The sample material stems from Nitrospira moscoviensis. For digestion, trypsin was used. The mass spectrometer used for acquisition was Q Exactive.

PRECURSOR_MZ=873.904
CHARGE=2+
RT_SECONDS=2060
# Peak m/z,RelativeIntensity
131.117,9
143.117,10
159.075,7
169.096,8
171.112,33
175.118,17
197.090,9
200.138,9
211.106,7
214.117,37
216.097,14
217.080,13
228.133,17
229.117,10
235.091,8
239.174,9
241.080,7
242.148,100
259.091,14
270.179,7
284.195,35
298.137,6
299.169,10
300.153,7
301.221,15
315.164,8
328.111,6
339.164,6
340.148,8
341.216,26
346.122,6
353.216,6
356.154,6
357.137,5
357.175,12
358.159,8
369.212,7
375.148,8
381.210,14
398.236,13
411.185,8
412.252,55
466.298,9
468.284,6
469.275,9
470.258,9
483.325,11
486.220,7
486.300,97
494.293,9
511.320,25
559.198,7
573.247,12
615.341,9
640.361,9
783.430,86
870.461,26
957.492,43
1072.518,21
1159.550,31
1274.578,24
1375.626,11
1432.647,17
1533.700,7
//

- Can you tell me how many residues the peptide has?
  A total of 17 residues.

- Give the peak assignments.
  175.118 [y1]; 486.300 [y4]; 615.341 [y5]; 783.430 [y7]; 870.461 [y8]; 957.492 [y9]; 1072.518 [y10]; 1159.550 [y11]; 1274.578 [y12]; 1375.626 [y13]; 1432.647 [y14]; 1533.700 [y15]; 214.117 [b2]; 315.164 [b3]; 469.275 [y4-NH3]; 197.090 [b2-NH3]; 298.137 [b3-NH3]; 159.075 [int TG]; 169.096 [int PA]; 216.097 [int NT]; 217.080 [int TD]; 375.148 [int TGTD]

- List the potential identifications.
  VNTGTDSDSSPAEPTLR (prob. 0.99)

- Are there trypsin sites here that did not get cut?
  The peptide contains none.

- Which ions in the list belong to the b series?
  b2 and b3.